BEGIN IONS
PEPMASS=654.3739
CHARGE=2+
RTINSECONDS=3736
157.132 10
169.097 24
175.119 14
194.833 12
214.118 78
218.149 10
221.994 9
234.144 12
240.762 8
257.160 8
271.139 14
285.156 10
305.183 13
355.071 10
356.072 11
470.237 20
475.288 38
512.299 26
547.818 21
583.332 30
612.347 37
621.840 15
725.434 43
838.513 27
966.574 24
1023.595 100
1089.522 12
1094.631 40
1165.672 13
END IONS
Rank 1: AAAAGGAIIHGIASK
Confidence in the match: high
Modified residues: none | Error: -1.9 ppm | Bond coverage: 10 of 14 | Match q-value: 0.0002 | Residues the ladder does not order: G6-A7, G11-I12, S14-K15
Fragment ions:
214.118 b3
234.144 y2
257.160 a4
271.139 int AAAG
285.156 b4
305.183 y3
470.237 b7
475.288 y5
512.299 y11++
547.818 y12++
583.332 y13++
612.347 y6
725.434 y7
838.513 y8
966.574 y10
1023.595 y11
1094.631 y12
1165.672 y13

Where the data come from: The sample was obtained from Aquifex aeolicus. Cells lysed, total soluble and membrane proteins solubilised in 5% SDS, trypsin digested on S-Trap micro columns; nano-LC C18 (EASY-spray) on Q Exactive Plus, top-10 data-dependent acquisition, Proteome Discoverer/Sequest search. Sample details: strain: VF5; material: cells; medium: SME mineral medium with thiosulfate under H2/CO2; time: late exponential phase; extract: total protein extract (5% SDS), S-Trap digestion. The protease used was trypsin. Peptides were fragmented with HCD.